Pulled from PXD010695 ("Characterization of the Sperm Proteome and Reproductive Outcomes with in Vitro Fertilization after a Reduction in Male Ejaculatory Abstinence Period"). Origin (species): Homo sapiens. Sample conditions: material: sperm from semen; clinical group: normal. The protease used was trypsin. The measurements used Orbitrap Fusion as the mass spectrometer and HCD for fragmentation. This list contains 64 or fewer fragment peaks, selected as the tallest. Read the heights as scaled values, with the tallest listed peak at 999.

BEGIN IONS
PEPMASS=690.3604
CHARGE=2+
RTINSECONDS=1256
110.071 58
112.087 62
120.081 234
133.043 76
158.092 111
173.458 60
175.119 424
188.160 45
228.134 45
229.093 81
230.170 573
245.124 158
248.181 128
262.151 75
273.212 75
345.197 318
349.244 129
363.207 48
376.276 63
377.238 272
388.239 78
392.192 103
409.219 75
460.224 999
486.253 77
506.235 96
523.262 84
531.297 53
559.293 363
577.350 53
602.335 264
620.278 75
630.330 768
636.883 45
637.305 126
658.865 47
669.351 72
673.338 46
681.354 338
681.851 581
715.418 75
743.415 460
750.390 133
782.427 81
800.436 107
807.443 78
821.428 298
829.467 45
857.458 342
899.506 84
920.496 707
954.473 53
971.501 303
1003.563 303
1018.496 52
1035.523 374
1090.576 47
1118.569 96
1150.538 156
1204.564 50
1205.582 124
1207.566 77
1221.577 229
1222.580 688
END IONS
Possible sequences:
  [TMT6plex]-DDVALNNFSR: confident, 99%
Modified residues: a TMT 6/10/11-plex tag on the N-terminus
Calculated monoisotopic mass: 1378.7044 Da
Species: Homo sapiens
Precursor neutral mass: 1378.706 Da
Residues whose order the peaks leave open: none
Peaks accounted for:
mz,ion
175.12,y1
262.15,y2
409.22,y3
523.26,y4
637.31,y5
750.39,y6
821.43,y7
920.50,y8
1035.52,y9
345.20,b1
460.22,b2
559.29,b3
630.33,b4
743.42,b5
857.46,b6
971.50,b7
1118.57,b8
158.09,y1-NH3
245.12,y2-NH3
392.19,y3-NH3
506.24,y4-NH3
620.28,y5-NH3
1018.50,y9-NH3
954.47,b7-NH3
531.30,a3
602.34,a4
715.42,a5
829.47,a6
1090.58,a8
681.35,p-H2O^2
681.85,p-NH3^2
228.13,int LN
229.09,int NN
112.09,immonium R-NH3
120.08,immonium F
230.17,tag ion